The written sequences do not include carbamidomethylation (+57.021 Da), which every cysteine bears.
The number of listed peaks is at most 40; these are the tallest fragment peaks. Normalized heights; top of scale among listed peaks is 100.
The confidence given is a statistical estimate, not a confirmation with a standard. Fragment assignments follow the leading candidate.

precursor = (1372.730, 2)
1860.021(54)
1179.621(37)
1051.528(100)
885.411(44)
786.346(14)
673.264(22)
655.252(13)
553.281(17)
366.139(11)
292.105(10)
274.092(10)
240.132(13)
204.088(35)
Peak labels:
1051.528,y9
1860.021,y17
885.411,b9
1179.621,y10
673.264,b7
553.281,y4
786.346,b8
240.132,internal-PAA
655.252,b7-H2O
Match: SGECPAALVGGINLLLKPNTSVQFMK - about even
Neutral mass: 2743.445 Da

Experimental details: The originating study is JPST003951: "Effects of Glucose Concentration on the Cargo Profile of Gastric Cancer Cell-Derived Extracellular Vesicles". Sampled organism(s): Mus musculus. The study asks how glucose availability shapes the cargo of extracellular vesicles released by gastric cancer cells. GAN-KP mouse gastric cancer cells were cultured in normal glucose, high glucose or long-term high glucose (a model of chronic diabetes), and EVs from the conditioned media were profiled by proteomics and transcriptomics. The proteins underwent trypsin digestion. For these measurements the instrument was Q Exactive.